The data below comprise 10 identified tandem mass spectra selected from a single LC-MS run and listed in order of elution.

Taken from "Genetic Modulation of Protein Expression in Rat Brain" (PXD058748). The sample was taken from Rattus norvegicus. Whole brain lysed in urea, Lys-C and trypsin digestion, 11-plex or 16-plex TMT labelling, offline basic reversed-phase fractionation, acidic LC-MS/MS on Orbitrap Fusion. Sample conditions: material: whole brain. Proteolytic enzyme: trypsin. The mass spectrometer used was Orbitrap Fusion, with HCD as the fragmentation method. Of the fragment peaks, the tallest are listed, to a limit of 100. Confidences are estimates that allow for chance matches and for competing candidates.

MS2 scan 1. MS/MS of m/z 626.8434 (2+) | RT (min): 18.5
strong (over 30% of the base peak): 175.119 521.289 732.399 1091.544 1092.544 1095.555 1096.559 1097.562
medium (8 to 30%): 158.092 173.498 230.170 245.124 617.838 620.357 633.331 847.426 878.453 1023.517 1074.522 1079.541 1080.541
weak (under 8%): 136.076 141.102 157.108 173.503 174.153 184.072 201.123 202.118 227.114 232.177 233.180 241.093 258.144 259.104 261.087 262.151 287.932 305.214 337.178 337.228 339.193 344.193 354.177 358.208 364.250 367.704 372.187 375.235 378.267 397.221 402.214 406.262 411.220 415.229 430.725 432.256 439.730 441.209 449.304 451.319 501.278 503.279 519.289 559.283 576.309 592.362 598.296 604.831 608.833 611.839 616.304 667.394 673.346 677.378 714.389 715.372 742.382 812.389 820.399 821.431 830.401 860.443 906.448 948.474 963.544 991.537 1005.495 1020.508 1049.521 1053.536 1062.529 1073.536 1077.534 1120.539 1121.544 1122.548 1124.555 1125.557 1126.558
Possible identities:
1) [TMTpro]-TDVGGSGLSR (high)
Matched intensity: 45%; Bonds covered: 9 of 9
Interpreted peaks: 157.108 = y1-H2O, 158.092 = y1-NH3, 175.119 = y1, 201.123 = LS internal, 245.124 = y2-NH3, 258.144 = SGL internal, 259.104 = GGSG internal, 262.151 = y2, 305.214 = whole tag, 358.208 = y3-NH3, 375.235 = y3, 378.267 = a1, 406.262 = b1, 415.229 = y4-NH3, 432.256 = y4, 501.278 = y5-H2O, 503.279 = b2-H2O, 519.289 = y5, 521.289 = b2, 559.283 = y6-NH3, 576.309 = y6, 592.362 = a3, 616.304 = y7-NH3, 617.838 = precursor-H2O++, 620.357 = b3, 633.331 = y7, 677.378 = b4, 714.389 = y8-H2O, 715.372 = y8-NH3, 732.399 = y8, 821.431 = b6, 830.401 = y9-NH3, 847.426 = y9, 860.443 = b7-H2O, 878.453 = b7, 963.544 = a8, 991.537 = b8

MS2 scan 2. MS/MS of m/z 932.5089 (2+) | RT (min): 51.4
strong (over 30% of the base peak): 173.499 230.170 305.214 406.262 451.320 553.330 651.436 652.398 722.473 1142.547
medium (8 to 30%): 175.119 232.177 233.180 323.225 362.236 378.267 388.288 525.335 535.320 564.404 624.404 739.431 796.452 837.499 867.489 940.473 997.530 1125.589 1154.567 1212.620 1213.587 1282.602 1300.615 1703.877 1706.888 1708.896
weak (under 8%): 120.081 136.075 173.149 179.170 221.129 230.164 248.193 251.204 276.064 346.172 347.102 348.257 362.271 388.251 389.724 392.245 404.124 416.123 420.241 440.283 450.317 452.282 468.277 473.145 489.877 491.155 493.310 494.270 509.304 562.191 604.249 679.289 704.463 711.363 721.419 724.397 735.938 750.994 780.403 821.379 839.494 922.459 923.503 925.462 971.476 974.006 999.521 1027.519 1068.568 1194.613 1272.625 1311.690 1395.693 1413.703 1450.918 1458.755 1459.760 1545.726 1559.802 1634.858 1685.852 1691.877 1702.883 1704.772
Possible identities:
1) [TMTpro]-TFVSGAC[Carbamidomethyl]DASIK[TMTpro] (high)
Matched intensity: 67%; Bonds covered: 11 of 11
Interpreted peaks: 120.081 = immonium F, 276.064 = C[Carbamidomethyl]D internal, 305.214 = whole tag, 347.102 = AC[Carbamidomethyl]D internal, 378.267 = a1, 404.124 = GAC[Carbamidomethyl]D internal, 406.262 = b1, 451.320 = y1, 525.335 = a2, 535.320 = b2-H2O, 553.330 = b2, 564.404 = y2, 624.404 = a3, 651.436 = y3, 652.398 = b3, 704.463 = y4-H2O, 721.419 = b4-H2O, 722.473 = y4, 739.431 = b4, 796.452 = b5, 837.499 = y5, 839.494 = a6, 867.489 = b6, 923.503 = precursor-H2O++, 997.530 = y6, 999.521 = a7, 1027.519 = b7, 1068.568 = y7, 1125.589 = y8, 1142.547 = b8, 1194.613 = y9-H2O, 1212.620 = y9, 1213.587 = b9, 1272.625 = a10, 1282.602 = b10-H2O, 1300.615 = b10, 1311.690 = y10, 1395.693 = b11-H2O, 1413.703 = b11, 1458.755 = y11, 1459.760 = y11 M+1
Probable co-eluting peptide: [TMTpro]-YQDVDSETFISTR [z=2] - 175.119 = y1, 711.363 = b3, 724.397 = y6, 925.462 = b5, 940.473 = y8, 1154.567 = y10

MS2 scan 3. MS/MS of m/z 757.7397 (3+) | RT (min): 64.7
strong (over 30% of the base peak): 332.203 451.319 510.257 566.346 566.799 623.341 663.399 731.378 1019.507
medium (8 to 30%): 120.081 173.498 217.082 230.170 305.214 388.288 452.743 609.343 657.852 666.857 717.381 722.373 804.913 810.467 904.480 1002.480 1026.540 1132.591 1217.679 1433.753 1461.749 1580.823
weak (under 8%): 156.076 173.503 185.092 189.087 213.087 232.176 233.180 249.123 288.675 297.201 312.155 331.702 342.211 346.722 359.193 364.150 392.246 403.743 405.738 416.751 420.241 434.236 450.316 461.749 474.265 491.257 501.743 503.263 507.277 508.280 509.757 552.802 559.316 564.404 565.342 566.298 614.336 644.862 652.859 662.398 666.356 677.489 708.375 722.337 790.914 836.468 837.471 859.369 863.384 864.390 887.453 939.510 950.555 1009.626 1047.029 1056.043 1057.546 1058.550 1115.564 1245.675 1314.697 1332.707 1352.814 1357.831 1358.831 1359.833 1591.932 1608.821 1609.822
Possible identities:
1) [TMTpro]-DRVNDDLISEFPDK[TMTpro] (high)
Matched intensity: 76%; Bonds covered: 11 of 13
Interpreted peaks: 120.081 = immonium F, 185.092 = PD-CO internal, 189.087 = SE-CO internal, 213.087 = PD internal, 217.082 = SE internal, 288.675 = b2++, 305.214 = whole tag, 332.203 = y3++, 364.150 = SEF internal, 392.246 = a1, 405.738 = y4++, 420.241 = b1, 451.319 = y1, 452.743 = b5++, 461.749 = y5-NH3++, 501.743 = b6-NH3++, 510.257 = b6++, 559.316 = b2-NH3, 566.346 = y2, 566.799 = b7++, 614.336 = b8-H2O++, 623.341 = b8++, 657.852 = b9-H2O++, 663.399 = y3, 666.857 = b9++, 722.373 = b10-H2O++, 731.378 = b10++, 804.913 = b11++, 810.467 = y4, 887.453 = b5-NH3, 904.480 = b5, 939.510 = y5, 1002.480 = b6-NH3, 1019.507 = b6, 1026.540 = y6, 1115.564 = b7-NH3, 1132.591 = b7, 1217.679 = a8, 1245.675 = b8, 1314.697 = b9-H2O, 1332.707 = b9, 1433.753 = a10, 1461.749 = b10, 1580.823 = a11, 1608.821 = b11, 1609.822 = b11 M+1

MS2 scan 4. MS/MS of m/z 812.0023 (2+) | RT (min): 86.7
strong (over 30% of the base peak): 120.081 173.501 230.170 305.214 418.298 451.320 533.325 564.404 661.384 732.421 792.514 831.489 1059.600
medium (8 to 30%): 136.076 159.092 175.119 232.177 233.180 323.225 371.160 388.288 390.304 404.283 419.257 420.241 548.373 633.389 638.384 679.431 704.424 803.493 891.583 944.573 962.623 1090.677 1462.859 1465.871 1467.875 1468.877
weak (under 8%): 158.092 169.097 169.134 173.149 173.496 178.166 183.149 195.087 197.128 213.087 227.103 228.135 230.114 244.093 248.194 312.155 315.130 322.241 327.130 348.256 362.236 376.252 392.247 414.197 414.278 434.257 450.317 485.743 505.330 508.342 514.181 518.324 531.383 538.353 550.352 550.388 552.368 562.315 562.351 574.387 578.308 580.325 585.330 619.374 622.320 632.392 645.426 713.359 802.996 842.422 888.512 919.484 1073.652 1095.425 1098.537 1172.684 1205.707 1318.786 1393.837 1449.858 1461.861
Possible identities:
1) [TMTpro]-LDQAVLDLK[TMTpro] (high)
Matched intensity: 53%; Bonds covered: 8 of 8
Interpreted peaks: 244.093 = DQ internal, 305.214 = whole tag, 315.130 = DQA internal, 390.304 = a1, 414.197 = DQAV internal, 418.298 = b1, 451.320 = y1, 505.330 = a2, 533.325 = b2, 564.404 = y2, 633.389 = a3, 661.384 = b3, 679.431 = y3, 704.424 = a4, 732.421 = b4, 792.514 = y4, 802.996 = precursor-H2O++, 803.493 = precursor-NH3++, 831.489 = b5, 891.583 = y5, 944.573 = b6, 962.623 = y6, 1059.600 = b7, 1073.652 = y7-NH3, 1090.677 = y7, 1172.684 = b8, 1205.707 = y8

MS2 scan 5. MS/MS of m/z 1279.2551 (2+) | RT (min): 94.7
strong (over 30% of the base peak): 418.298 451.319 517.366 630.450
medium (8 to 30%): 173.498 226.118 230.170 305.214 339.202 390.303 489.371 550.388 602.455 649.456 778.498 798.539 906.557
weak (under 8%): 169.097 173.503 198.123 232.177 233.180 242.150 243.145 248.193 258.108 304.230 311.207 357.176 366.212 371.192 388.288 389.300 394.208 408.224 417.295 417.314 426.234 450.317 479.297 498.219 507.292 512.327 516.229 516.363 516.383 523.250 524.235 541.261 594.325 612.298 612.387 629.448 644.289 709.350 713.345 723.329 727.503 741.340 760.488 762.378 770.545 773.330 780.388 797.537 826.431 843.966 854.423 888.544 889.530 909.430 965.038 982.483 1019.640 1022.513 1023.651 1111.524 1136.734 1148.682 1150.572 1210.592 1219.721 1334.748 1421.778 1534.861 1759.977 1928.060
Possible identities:
1) [TMTpro]-LVLPAPQISDAELQEVVK[TMTpro] (high)
Matched intensity: 84%; Bonds covered: 16 of 17; Organism: Rattus norvegicus
Interpreted peaks: 169.097 = PA internal, 198.123 = PQ-CO internal, 226.118 = PQ internal, 242.150 = QI internal, 258.108 = QE internal, 305.214 = whole tag, 339.202 = PQI internal, 357.176 = QEV internal, 371.192 = ELQ internal, 390.303 = a1, 394.208 = PAPQ internal, 418.298 = b1, 426.234 = PQIS internal, 451.319 = y1, 489.371 = a2, 507.292 = PAPQI internal, 517.366 = b2, 541.261 = PQISD internal, 550.388 = y2, 594.325 = PAPQIS internal, 602.455 = a3, 612.298 = PQISDA internal, 630.450 = b3, 649.456 = y3, 727.503 = b4, 760.488 = y4-H2O, 770.545 = a5, 778.498 = y4, 798.539 = b5, 888.544 = y5-H2O, 889.530 = y5-NH3, 906.557 = y5, 1019.640 = y6, 1023.651 = b7, 1136.734 = b8, 1148.682 = y7, 1219.721 = y8, 1334.748 = y9, 1421.778 = y10, 1534.861 = y11, 1759.977 = y13, 1928.060 = y15

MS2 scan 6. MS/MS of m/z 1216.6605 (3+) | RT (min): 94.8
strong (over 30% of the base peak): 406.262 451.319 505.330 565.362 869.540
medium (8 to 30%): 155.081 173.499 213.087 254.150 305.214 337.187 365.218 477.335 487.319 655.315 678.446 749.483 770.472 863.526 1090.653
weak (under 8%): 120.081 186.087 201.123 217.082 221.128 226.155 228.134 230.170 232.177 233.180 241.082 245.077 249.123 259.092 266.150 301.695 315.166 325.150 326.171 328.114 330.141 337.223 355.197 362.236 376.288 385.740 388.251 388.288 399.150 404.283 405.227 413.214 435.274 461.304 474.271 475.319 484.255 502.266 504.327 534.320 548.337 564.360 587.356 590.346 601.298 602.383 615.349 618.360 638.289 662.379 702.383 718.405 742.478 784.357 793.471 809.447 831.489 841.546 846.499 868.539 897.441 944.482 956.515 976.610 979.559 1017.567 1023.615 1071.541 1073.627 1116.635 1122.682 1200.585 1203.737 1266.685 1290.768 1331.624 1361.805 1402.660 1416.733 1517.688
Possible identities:
1) [TMTpro]-TVPPAVPGVTFLSGGQSEEEASINLNAINK[TMTpro] (high)
Matched intensity: 69%; Bonds covered: 17 of 29
Interpreted peaks: 120.081 = immonium F, 155.081 = PG internal, 186.087 = GQ internal, 201.123 = VT internal, 217.082 = SE internal, 221.128 = TF-CO internal, 228.134 = IN internal, 241.082 = EE-H2O internal, 249.123 = TF internal, 254.150 = VPG internal, 259.092 = EE internal, 266.150 = PPA internal, 305.214 = whole tag, 315.166 = SIN internal, 330.141 = SGGQ internal, 355.197 = PGVT internal, 365.218 = VPPA internal, 406.262 = b1, 413.214 = NLNA internal, 451.319 = y1, 477.335 = a2, 487.319 = b2-H2O, 502.266 = PGVTF internal, 505.330 = b2, 548.337 = y2-NH3, 565.362 = y2, 602.383 = b3, 615.349 = PGVTFL internal, 678.446 = y3, 742.478 = a5, 749.483 = y4, 770.472 = b5, 841.546 = a6, 846.499 = y5-NH3, 863.526 = y5, 869.540 = b6, 976.610 = y6, 1023.615 = b8, 1073.627 = y7-NH3, 1090.653 = y7, 1122.682 = b9, 1203.737 = y8, 1290.768 = y9, 1361.805 = y10

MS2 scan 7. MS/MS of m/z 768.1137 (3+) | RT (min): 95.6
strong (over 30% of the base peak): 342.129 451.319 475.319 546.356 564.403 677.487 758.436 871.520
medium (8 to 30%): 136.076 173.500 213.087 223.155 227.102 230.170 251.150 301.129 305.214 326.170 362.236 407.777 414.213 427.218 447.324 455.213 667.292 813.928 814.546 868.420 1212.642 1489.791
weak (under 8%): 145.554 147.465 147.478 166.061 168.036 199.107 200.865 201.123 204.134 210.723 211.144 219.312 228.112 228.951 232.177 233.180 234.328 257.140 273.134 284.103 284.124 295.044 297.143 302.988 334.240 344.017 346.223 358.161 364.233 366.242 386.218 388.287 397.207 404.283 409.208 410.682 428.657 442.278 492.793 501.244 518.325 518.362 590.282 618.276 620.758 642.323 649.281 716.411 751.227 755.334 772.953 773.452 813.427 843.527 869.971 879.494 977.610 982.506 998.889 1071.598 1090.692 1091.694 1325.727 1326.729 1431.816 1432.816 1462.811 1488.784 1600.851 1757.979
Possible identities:
1) [TMTpro]-GLAPDLPEDLYHLIK[TMTpro] (high)
Matched intensity: 83%; Bonds covered: 11 of 14
Interpreted peaks: 136.076 = immonium Y, 199.107 = PE-CO internal, 211.144 = LP internal, 213.087 = PD internal, 223.155 = HL-CO internal, 227.102 = PE internal, 251.150 = HL internal, 273.134 = YH-CO internal, 284.124 = APD internal, 301.129 = YH internal, 305.214 = whole tag, 326.170 = PDL internal, 334.240 = a1, 342.129 = PED internal, 358.161 = EDL internal, 362.236 = b1, 364.233 = HLI internal, 397.207 = LAPD internal, 407.777 = y4++, 414.213 = LYH internal, 447.324 = a2, 451.319 = y1, 455.213 = DLPE internal, 475.319 = b2, 518.362 = a3, 546.356 = b3, 564.403 = y2, 618.276 = PEDLY internal, 667.292 = PDLPED internal, 677.487 = y3, 716.411 = y9++, 755.334 = PEDLYH internal, 758.436 = b5, 772.953 = y10++, 773.452 = y10++ M+1, 813.427 = b12++, 813.928 = b12++ M+1, 814.546 = y4, 843.527 = a6, 869.971 = b13++, 871.520 = b6, 977.610 = y5, 1090.692 = y6, 1091.694 = y6 M+1, 1212.642 = b9, 1325.727 = b10, 1326.729 = b10 M+1, 1431.816 = y9, 1432.816 = y9 M+1, 1488.784 = b11

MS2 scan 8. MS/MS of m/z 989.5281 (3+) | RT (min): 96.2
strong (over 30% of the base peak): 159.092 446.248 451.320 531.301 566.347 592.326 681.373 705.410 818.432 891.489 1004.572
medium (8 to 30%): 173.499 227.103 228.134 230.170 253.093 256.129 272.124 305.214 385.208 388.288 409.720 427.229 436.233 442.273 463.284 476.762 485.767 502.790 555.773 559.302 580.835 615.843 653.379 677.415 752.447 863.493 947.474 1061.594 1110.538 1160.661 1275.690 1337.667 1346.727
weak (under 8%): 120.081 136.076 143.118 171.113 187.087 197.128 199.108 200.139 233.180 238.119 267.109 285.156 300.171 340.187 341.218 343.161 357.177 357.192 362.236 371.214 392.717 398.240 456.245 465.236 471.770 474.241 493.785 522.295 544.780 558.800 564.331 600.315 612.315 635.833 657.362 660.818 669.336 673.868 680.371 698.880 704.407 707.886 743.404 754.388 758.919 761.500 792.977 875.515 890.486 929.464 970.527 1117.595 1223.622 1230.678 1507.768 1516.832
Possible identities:
1) [TMTpro]-GTELWLGVDALGLNIYEHDDK[TMTpro] (high)
Matched intensity: 63%; Bonds covered: 20 of 20; Organism: Rattus norvegicus
Interpreted peaks: 136.076 = immonium Y, 143.118 = LG-CO internal, 159.092 = immonium W, 171.113 = LG internal, 200.139 = LN-CO internal, 228.134 = LN internal, 253.093 = HD internal, 267.109 = EH internal, 272.124 = GVD internal, 285.156 = GLN internal, 300.171 = LW internal, 305.214 = whole tag, 341.218 = LNI internal, 343.161 = GVDA internal, 357.177 = DALG internal, 357.192 = WLG internal, 362.236 = b1, 385.208 = LGVD internal, 398.240 = LGLN internal, 409.720 = y4++, 451.320 = y1, 463.284 = b2, 465.236 = y5-H2O++, 474.241 = y5++, 555.773 = y6++, 564.331 = a3, 566.347 = y2, 592.326 = b3, 612.315 = y7++, 660.818 = y8-NH3++, 669.336 = y8++, 677.415 = a4, 681.373 = y3, 705.410 = b4, 754.388 = y10++, 818.432 = y4, 863.493 = a5, 891.489 = b5, 929.464 = y5-H2O, 947.474 = y5, 1004.572 = b6, 1061.594 = b7, 1110.538 = y6, 1160.661 = b8, 1223.622 = y7, 1275.690 = b9, 1337.667 = y8, 1346.727 = b10, 1507.768 = y10, 1516.832 = b12

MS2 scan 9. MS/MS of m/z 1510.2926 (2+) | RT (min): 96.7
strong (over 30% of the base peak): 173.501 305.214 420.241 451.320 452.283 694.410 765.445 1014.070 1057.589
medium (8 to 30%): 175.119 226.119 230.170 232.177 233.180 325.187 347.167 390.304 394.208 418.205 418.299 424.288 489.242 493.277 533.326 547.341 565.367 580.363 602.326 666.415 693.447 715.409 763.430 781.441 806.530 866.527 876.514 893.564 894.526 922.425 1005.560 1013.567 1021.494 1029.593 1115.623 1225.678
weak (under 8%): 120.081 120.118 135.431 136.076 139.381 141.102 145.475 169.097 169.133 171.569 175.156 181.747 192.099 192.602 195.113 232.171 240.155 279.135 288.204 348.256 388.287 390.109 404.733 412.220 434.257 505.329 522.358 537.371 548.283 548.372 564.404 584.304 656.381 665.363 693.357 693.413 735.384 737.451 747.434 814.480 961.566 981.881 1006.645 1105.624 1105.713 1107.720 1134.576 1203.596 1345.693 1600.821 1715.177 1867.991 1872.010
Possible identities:
1) [TMTpro]-FLEAPVSGNQQLSNDGMLVILAAGDR (high)
Matched intensity: 33%; Bonds covered: 14 of 25; Organism: Rattus norvegicus
Interpreted peaks: 120.081 = immonium F, 175.119 = y1, 305.214 = whole tag, 347.167 = y3, 418.205 = y4, 424.288 = a1, 452.283 = b1, 489.242 = y5, 537.371 = a2, 565.367 = b2, 602.326 = y6, 666.415 = a3, 694.410 = b3, 715.409 = y7, 737.451 = a4, 747.434 = b4-H2O, 765.445 = b4, 814.480 = y8, 961.566 = b6, 1021.494 = y20-NH3++, 1105.624 = b8, 1115.623 = y11

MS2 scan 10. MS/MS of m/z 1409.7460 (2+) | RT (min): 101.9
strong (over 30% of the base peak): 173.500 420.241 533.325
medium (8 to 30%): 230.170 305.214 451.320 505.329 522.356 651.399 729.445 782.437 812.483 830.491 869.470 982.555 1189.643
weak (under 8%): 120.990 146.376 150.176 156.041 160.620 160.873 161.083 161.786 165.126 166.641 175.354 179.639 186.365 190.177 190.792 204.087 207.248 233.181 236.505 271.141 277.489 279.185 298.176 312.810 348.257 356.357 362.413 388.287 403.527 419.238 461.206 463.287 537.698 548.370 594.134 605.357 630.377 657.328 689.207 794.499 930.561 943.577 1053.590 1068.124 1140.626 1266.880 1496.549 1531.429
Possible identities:
1) [TMTpro]-DIPVTIMDVFDQSALSMEAK[TMTpro] (high)
Matched intensity: 64%; Bonds covered: 15 of 19; Organism: Rattus norvegicus
Interpreted peaks: 298.176 = PVT internal, 305.214 = whole tag, 420.241 = b1, 451.320 = y1, 461.206 = TIMD internal, 505.329 = a2, 522.356 = y2, 533.325 = b2, 630.377 = b3, 651.399 = y3, 657.328 = PVTIMD internal, 729.445 = b4, 782.437 = y4, 812.483 = b5-H2O, 830.491 = b5, 869.470 = y5, 943.577 = b6, 982.555 = y6, 1053.590 = y7, 1140.626 = y8, 1189.643 = b8